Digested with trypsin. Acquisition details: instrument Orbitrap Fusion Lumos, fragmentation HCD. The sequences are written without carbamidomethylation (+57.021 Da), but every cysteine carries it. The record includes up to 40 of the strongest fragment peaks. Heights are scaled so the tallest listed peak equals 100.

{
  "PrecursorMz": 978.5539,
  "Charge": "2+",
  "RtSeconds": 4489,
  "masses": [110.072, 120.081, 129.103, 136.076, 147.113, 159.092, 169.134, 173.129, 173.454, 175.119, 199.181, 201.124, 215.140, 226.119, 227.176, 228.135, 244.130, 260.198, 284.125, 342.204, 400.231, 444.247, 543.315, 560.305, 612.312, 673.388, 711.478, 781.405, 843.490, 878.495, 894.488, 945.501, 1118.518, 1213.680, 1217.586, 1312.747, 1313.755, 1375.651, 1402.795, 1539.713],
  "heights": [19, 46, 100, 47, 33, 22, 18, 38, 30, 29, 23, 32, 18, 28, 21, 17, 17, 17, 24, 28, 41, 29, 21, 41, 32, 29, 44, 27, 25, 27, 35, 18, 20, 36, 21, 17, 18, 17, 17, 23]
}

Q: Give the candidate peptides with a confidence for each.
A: TVKDSLVEQIAVIGENLK
Certainty: 99%
Alternatives: n/a

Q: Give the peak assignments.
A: y1 at 147.113; y2 at 260.198; y5 at 560.305; y6 at 673.388; y8 at 843.490; y11 at 1213.680; y12 at 1312.747; y16^2+ at 878.495; b2 at 201.124; b4 at 444.247; y1-H2O at 129.103; a2 at 173.129; int(LVE) at 342.204; y12 isotope at 1313.755

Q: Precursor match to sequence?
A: A theoretical m/z of 978.5542 puts the error at -0.3 ppm.

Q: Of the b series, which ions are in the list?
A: b2 and b4.

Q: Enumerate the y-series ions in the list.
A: y1, y2, y5, y6, y8, y11, y12 and y16.